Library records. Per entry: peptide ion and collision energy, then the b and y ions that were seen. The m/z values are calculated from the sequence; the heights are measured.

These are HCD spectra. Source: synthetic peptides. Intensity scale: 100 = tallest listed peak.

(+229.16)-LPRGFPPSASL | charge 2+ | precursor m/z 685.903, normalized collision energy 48
1) mass=132.102;height=25 y_1
2) mass=219.134;height=24 y_2
3) mass=343.254;height=100 b_1
4) mass=400.753;height=12 b_5²⁺
5) mass=440.307;height=9 b_2
6) mass=449.279;height=29 b_6²⁺
7) mass=474.256;height=12 y_5
8) mass=497.805;height=9 b_7²⁺
9) mass=541.321;height=8 b_8²⁺
10) mass=571.309;height=39 y_6
11) mass=596.408;height=7 b_3
12) mass=653.430;height=5 b_4
13) mass=800.498;height=6 b_5
14) mass=1028.552;height=6 y_10
15) mass=1081.636;height=2 b_8

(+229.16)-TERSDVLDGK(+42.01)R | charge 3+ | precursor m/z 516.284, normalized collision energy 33
1) mass=175.119;height=11 y_1
2) mass=308.684;height=5 b_3²⁺
3) mass=315.682;height=2 y_5²⁺
4) mass=331.218;height=1 b_1
5) mass=352.200;height=1 b_4²⁺
6) mass=402.246;height=38 y_3
7) mass=409.714;height=53 b_5²⁺
8) mass=459.248;height=7 b_6²⁺
9) mass=460.260;height=4 b_2
10) mass=515.790;height=10 b_7²⁺
11) mass=517.273;height=100 y_4
12) mass=544.296;height=2 y_9²⁺
13) mass=573.304;height=47 b_8²⁺
14) mass=601.814;height=5 b_9²⁺
15) mass=630.357;height=10 y_5
16) mass=686.867;height=6 b_10²⁺
17) mass=729.425;height=14 y_6

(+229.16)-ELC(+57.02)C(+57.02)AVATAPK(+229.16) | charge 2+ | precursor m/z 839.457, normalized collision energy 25
1) mass=359.213;height=21 b_1
2) mass=376.276;height=11 y_1
3) mass=472.297;height=15 b_2
4) mass=473.328;height=100 y_2
5) mass=544.366;height=26 y_3
6) mass=632.328;height=7 b_3
7) mass=645.413;height=22 y_4
8) mass=716.450;height=39 y_5
9) mass=792.358;height=13 b_4
10) mass=815.519;height=13 y_6
11) mass=863.395;height=22 b_5
12) mass=886.556;height=7 y_7
13) mass=962.464;height=43 b_6
14) mass=1033.501;height=32 b_7
15) mass=1046.587;height=12 y_8
16) mass=1134.548;height=30 b_8
17) mass=1205.586;height=59 b_9
18) mass=1206.617;height=32 y_9
19) mass=1319.701;height=13 y_10

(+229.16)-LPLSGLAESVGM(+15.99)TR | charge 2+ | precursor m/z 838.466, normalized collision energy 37
1) mass=175.119;height=15 y_1
2) mass=276.167;height=6 y_2
3) mass=343.254;height=100 b_1
4) mass=440.307;height=7 b_2
5) mass=553.391;height=8 b_3
6) mass=640.423;height=6 b_4
7) mass=666.324;height=3 y_6
8) mass=667.343;height=2 y_13²⁺
9) mass=697.445;height=7 b_5
10) mass=795.367;height=2 y_7
11) mass=810.529;height=8 b_6
12) mass=866.404;height=2 y_8
13) mass=881.566;height=7 b_7
14) mass=1010.608;height=8 b_8
15) mass=1036.509;height=2 y_10
16) mass=1097.640;height=7 b_9
17) mass=1123.541;height=5 y_11
18) mass=1196.709;height=2 b_10
19) mass=1236.625;height=1 y_12
20) mass=1253.730;height=3 b_11
21) mass=1333.678;height=17 y_13

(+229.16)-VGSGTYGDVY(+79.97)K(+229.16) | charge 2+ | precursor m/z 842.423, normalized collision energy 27
1) mass=329.239;height=76 b_1
2) mass=376.276;height=26 y_1
3) mass=386.260;height=21 b_2
4) mass=473.292;height=22 b_3
5) mass=530.314;height=12 b_4
6) mass=619.305;height=16 y_2
7) mass=631.361;height=19 b_5
8) mass=678.308;height=3 y_10²⁺
9) mass=718.374;height=81 y_3
10) mass=794.425;height=100 b_6
11) mass=851.446;height=10 b_7
12) mass=890.422;height=27 y_5
13) mass=966.473;height=57 b_8
14) mass=1053.486;height=10 y_6
15) mass=1065.541;height=8 b_9
16) mass=1154.533;height=6 y_7
17) mass=1211.555;height=8 y_8
18) mass=1298.587;height=4 y_9
19) mass=1308.571;height=3 b_10
20) mass=1355.608;height=17 y_10

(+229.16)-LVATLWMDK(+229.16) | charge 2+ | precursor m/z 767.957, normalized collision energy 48
1) mass=343.254;height=100 b_1
2) mass=376.276;height=50 y_1
3) mass=442.323;height=48 b_2
4) mass=491.303;height=11 y_2
5) mass=513.360;height=37 b_3
6) mass=614.407;height=28 b_4
7) mass=622.343;height=10 y_3
8) mass=727.492;height=7 b_5
9) mass=808.422;height=6 y_4
10) mass=921.507;height=1 y_5

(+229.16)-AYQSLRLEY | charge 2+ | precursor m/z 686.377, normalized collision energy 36
1) mass=182.081;height=17 y_1
2) mass=301.207;height=49 b_1
3) mass=311.124;height=4 y_2
4) mass=464.271;height=35 b_2
5) mass=474.777;height=73 b_6²⁺
6) mass=531.319;height=13 b_7²⁺
7) mass=580.309;height=13 y_4
8) mass=592.329;height=65 b_3
9) mass=595.840;height=67 b_8²⁺
10) mass=679.361;height=100 b_4
11) mass=693.393;height=13 y_5
12) mass=780.425;height=24 y_6
13) mass=792.445;height=43 b_5
14) mass=908.484;height=39 y_7
15) mass=1071.547;height=69 y_8

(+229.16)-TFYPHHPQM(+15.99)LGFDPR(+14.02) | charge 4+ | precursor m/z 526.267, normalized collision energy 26
1) mass=189.135;height=4 y_1
2) mass=274.645;height=1 y_4²⁺
3) mass=286.187;height=100 y_2
4) mass=359.698;height=1 y_6²⁺
5) mass=401.214;height=4 y_3
6) mass=413.215;height=18 b_8³⁺
7) mass=433.215;height=3 y_7²⁺
8) mass=438.234;height=2 b_5²⁺
9) mass=462.227;height=49 b_9³⁺
10) mass=478.286;height=9 b_2
11) mass=499.922;height=6 b_10³⁺
12) mass=506.764;height=15 b_6²⁺
13) mass=518.929;height=11 b_11³⁺
14) mass=545.771;height=3 y_9²⁺
15) mass=548.283;height=5 y_4
16) mass=555.290;height=2 b_7²⁺
17) mass=605.304;height=19 y_5
18) mass=606.294;height=26 b_13³⁺
19) mass=619.319;height=18 b_8²⁺
20) mass=641.350;height=6 b_3
21) mass=692.837;height=25 b_9²⁺
22) mass=718.388;height=6 y_6
23) mass=731.356;height=3 y_12²⁺
24) mass=749.379;height=8 b_10²⁺
25) mass=777.890;height=13 b_11²⁺
26) mass=851.424;height=1 b_12²⁺
27) mass=865.424;height=1 y_7
28) mass=875.461;height=6 b_5
29) mass=1012.520;height=2 b_6

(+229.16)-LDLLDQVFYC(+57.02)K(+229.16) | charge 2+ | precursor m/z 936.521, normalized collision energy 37
1) mass=343.254;height=22 b_1
2) mass=376.276;height=28 y_1
3) mass=458.281;height=100 b_2
4) mass=536.306;height=38 y_2
5) mass=571.365;height=39 b_3
6) mass=684.449;height=23 b_4
7) mass=699.370;height=34 y_3
8) mass=799.476;height=71 b_5
9) mass=846.438;height=41 y_4
10) mass=945.507;height=14 y_5
11) mass=1026.603;height=24 b_7
12) mass=1073.565;height=21 y_6
13) mass=1173.672;height=13 b_8
14) mass=1188.592;height=14 y_7
15) mass=1301.676;height=8 y_8
16) mass=1336.735;height=4 b_9
17) mass=1414.760;height=7 y_9
18) mass=1496.766;height=1 b_10
19) mass=1529.787;height=6 y_10

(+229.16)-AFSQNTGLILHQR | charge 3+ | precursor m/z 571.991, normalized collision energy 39
1) mass=175.119;height=32 y_1
2) mass=220.622;height=12 y_3²⁺
3) mass=277.164;height=4 y_4²⁺
4) mass=301.207;height=55 b_1
5) mass=303.178;height=22 y_2
6) mass=333.706;height=1 y_5²⁺
7) mass=440.236;height=39 y_3
8) mass=448.276;height=100 b_2
9) mass=535.308;height=30 b_3
10) mass=553.320;height=45 y_4
11) mass=663.366;height=31 b_4
12) mass=666.405;height=26 y_5
13) mass=777.409;height=15 b_5
14) mass=779.489;height=9 y_6
15) mass=836.510;height=22 y_7
16) mass=878.457;height=5 b_6
17) mass=935.478;height=15 b_7
18) mass=937.558;height=6 y_8
19) mass=1048.562;height=4 b_8
20) mass=1051.601;height=3 y_9